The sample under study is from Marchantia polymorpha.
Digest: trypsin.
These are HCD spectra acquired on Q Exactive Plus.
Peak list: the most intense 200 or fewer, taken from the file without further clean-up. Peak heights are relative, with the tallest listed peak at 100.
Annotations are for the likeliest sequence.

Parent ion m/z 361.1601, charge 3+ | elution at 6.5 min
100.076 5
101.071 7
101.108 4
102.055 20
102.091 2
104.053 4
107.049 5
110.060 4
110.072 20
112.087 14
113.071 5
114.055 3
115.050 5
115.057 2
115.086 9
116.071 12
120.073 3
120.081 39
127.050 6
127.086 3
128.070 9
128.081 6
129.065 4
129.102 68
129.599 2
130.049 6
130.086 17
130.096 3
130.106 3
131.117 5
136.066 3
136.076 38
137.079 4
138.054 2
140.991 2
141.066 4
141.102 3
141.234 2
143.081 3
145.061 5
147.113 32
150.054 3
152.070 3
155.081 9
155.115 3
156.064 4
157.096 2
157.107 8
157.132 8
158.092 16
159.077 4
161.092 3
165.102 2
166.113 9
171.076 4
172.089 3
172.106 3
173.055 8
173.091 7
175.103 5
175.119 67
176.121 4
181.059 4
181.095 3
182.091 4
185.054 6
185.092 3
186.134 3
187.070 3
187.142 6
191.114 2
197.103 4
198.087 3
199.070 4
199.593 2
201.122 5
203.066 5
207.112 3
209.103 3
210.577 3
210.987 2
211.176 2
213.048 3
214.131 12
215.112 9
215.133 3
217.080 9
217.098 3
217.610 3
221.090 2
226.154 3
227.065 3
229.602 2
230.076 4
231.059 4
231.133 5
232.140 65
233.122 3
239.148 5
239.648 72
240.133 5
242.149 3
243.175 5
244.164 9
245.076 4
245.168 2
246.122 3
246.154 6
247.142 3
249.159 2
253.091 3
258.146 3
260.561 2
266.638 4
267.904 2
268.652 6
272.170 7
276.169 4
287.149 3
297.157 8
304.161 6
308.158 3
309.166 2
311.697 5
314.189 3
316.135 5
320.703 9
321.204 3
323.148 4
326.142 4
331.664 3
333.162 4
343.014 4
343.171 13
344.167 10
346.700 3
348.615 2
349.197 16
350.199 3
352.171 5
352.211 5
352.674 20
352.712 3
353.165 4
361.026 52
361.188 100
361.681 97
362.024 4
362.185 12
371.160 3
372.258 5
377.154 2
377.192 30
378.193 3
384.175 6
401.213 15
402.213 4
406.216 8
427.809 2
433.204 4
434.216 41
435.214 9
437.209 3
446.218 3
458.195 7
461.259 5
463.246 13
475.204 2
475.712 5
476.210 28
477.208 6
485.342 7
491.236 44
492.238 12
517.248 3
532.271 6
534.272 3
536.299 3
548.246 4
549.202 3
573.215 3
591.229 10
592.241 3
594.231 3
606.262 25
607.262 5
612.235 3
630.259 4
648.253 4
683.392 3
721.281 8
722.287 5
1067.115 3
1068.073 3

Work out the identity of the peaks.
175.119 = y(1) +R, 232.140 = y(2) +G, 181.095 = y(3)++ +E, 476.210 = y(4) +D, 648.253 = y(6) +GD, 214.131 = b(2) +RG, 377.192 = b(3) +Y, 434.216 = b(4) +G, 217.610 = b(4)++, 491.236 = b(5) +G, 246.122 = b(5)++, 606.262 = b(6) +D, 157.107 = y(1)-H2O, 158.092 = y(1)-NH3, 215.112 = y(2)-NH3, 343.171 = y(3)-H2O, 172.089 = y(3)-H2O++, 458.195 = y(4)-H2O, 229.602 = y(4)-H2O++, 197.103 = b(2)-NH3, 186.134 = a(2), 349.197 = a(3), 406.216 = a(4), 230.076 = internal GGD, 102.055 = immonium E, 112.087 = immonium R-NH3, 136.076 = immonium Y, 137.079 = immonium Y M+1, 176.121 = y(1) M+1, 215.133 = b(2) M+1, 350.199 = a(3) M+1, 378.193 = b(3) M+1, 492.238 = b(5) M+1, 607.262 = b(6) M+1

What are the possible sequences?
- RGYGGDDEGR	high, 99%

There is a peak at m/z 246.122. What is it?
Peak at m/z 246.122, assigned b(5)++: the first 5 residues (RGYGG), charge 2+.

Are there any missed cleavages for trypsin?
Uncut after R1; total 1.

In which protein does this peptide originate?
Hyaluronan/mRNA-binding protein domain-containing protein (AXG93_402s1140, A0A176WDL4), residues 218 to 227; it is shared, with other genes numbering 1.

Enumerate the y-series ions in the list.
y1, y2, y3, y4 and y6.